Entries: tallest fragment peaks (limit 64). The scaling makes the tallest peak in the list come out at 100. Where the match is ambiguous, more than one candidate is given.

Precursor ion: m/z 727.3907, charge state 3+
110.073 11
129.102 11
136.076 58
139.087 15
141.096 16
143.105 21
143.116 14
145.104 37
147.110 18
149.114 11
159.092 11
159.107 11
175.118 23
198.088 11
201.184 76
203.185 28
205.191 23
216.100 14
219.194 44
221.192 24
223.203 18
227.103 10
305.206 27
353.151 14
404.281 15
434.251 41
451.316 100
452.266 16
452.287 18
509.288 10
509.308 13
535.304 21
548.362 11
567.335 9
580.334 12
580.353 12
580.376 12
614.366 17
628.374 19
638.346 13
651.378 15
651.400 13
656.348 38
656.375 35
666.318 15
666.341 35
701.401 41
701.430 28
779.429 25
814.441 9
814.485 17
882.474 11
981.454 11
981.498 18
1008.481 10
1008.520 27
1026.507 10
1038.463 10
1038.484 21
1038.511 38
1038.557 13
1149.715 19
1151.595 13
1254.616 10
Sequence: [iTRAQ8plex]-ETMLSDGLNTLSYK[iTRAQ8plex] (99%)
Elemental formula: C81[13C]14H158N22[15N]2O31S
Monoisotopic mass: 2179.1656 Da
Precursor error: -7.0 ppm
Observed mass: 2179.150 Da
Order taken from the database: S5-D6, N9-T10, S12-Y13
Assignments: 451.32 = y1 +K[iTRAQ8plex], 701.40 = y3 +SY, 814.49 = y4 +L, 434.25 = b1 +[iTRAQ8plex]-E, 535.30 = b2 +T, 666.34 = b3 +M, 779.43 = b4 +L, 981.50 = b6 +SD, 1038.51 = b7 +G, 1151.60 = b8 +L, 814.44 = y12-H2O^2, 638.35 = a3, 136.08 = imm Y

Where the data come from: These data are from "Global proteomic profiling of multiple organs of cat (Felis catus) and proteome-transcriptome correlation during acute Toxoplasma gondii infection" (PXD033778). The sample is from Felis catus. Sample details: time: 7 days post-infection. Proteins were cut into peptides with trypsin. Measurements were performed with TripleTOF 5600 as the instrument.